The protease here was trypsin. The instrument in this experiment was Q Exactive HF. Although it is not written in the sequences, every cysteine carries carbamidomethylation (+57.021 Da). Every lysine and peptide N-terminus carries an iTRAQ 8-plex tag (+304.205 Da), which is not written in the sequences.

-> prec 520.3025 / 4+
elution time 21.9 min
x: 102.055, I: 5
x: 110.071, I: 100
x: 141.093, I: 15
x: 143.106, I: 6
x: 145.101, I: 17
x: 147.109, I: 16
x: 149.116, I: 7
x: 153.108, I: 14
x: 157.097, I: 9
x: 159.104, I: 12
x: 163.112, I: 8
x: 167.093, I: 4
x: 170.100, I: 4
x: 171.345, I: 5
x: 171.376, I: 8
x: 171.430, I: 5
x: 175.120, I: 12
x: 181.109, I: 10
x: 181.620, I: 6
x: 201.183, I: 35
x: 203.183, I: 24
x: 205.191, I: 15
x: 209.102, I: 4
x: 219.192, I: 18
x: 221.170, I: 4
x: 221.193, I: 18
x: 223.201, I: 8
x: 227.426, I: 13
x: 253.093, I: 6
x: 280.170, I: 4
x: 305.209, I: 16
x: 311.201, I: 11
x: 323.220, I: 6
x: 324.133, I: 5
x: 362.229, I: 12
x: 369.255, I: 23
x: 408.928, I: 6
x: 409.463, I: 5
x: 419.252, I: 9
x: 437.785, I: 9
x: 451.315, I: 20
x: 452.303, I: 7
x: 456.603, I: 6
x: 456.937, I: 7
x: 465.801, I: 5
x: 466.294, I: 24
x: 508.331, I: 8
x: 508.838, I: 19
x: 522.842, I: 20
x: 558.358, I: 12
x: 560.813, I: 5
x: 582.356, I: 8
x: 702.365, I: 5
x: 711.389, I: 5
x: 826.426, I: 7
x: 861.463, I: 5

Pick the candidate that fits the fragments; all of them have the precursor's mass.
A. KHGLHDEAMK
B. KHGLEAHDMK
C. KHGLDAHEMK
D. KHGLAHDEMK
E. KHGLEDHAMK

Answer: D
Number of matched b and y ions: 7 for A, 7 for B, 9 for C, 11 for D and 7 for E.

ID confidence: very strong
Annotation:
m/z 451.315: y(1)
m/z 582.356: y(2)
m/z 711.389: y(3)
m/z 826.426: y(4)
m/z 369.255: b(1)²⁺
m/z 437.785: b(2)²⁺
m/z 466.294: b(3)²⁺
m/z 311.201: b(3)³⁺
m/z 522.842: b(4)²⁺
m/z 558.358: b(5)²⁺
m/z 456.603: b(7)³⁺
m/z 102.055: Imm-E
m/z 110.071: Imm-H
m/z 305.209: whole tag
m/z 456.937: b(7)³⁺ 13C